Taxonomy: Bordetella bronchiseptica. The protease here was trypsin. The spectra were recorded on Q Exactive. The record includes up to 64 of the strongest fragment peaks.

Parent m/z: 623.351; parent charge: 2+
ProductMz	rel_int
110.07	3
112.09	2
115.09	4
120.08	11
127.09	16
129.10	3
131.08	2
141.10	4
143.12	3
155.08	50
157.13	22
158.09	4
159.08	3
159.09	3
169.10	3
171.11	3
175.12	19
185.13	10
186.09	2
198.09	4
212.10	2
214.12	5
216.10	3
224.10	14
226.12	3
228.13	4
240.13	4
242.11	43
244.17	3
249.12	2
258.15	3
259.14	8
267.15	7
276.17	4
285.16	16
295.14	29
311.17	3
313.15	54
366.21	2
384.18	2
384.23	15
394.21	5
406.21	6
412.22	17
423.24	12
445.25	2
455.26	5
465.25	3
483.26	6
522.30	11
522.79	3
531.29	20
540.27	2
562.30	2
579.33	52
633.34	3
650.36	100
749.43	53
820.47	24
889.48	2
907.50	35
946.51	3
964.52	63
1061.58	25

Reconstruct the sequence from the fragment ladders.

The precursor m/z of 623.351 at charge 2+ translates to a neutral mass of 1244.687 Da.

y ions in order from the C-terminus, measured from water plus a proton (19.018):
y1 175.12: +156.10 = R
y2 276.17: +101.05 = T
y3 423.24: +147.07 = F
y 579.33: +156.09 = a gap consistent with R, or G + V
y 650.36: +71.03 = A
y 749.43: +99.07 = V
y 820.47: +71.04 = A
y 907.50: +87.03 = S
y 964.52: +57.02 = G
y 1061.58: +97.06 = P
Remainder from the last y ion to MH+: 184.11 = a gap consistent with A + L/I

So far the sequence reads {184.11}PGSAVA{156.09}FTR, with masses in place of the unread parts.

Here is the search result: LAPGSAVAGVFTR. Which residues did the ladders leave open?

LA accounts for the 184.11 gap (calc. 184.121).
GV accounts for the 156.09 gap (calc. 156.090).
Peptide mass: 1244.688 Da (calculated).

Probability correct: 99%
Ions assigned: y1 +R = 175.12 | y2 +T = 276.17 | y3 +F = 423.24 | y5 +GV = 579.33 | y6 +A = 650.36 | y7 +V = 749.43 | y8 +A = 820.47 | y9 +S = 907.50 | y10 +G = 964.52 | y11 +P = 1061.58 | y11 2+ = 531.29 | b2 +LA = 185.13 | y1-NH3 = 158.09 | y2-NH3 = 259.14 | y3-NH3 = 406.21 | y5-NH3 = 562.30 | y6-NH3 = 633.34 | y7-H2O 2+ = 366.21 | y9-H2O = 889.48 | y9-H2O 2+ = 445.25 | y10-H2O = 946.51 | a2 = 157.13 | int PG-CO = 127.09 | int SA-CO = 131.08 | int AP-CO = 141.10 | int AV-CO = 143.12 | int PG = 155.08 | int SA = 159.08 | int AP = 169.10 | int AV = 171.11 | int GSA-H2O = 198.09 | int GSA = 216.10 | int PGS-H2O = 224.10 | int APG = 226.12 | int VAG = 228.13 | int SAV-H2O = 240.13 | int PGS = 242.11 | int FT = 249.12 | int SAV = 258.15 | int APGS = 313.15 | int PGSAV = 412.22 | int PGSAVA = 483.26 | R-NH3 immonium = 112.09 | F immonium = 120.08